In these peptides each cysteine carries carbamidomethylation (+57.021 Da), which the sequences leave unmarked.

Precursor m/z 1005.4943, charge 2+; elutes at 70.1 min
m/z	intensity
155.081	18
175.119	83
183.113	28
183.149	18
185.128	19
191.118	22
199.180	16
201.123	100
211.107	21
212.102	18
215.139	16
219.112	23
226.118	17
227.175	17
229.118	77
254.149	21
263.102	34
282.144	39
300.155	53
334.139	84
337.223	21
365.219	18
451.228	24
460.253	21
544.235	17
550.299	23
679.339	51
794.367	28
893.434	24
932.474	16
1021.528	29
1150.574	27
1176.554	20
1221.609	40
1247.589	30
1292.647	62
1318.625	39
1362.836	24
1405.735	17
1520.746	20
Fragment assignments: -
Candidate sequences: none found
Precursor neutral mass: 2008.974 Da

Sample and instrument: The peptides result from digestion with trypsin. For these spectra the fragmentation method was HCD.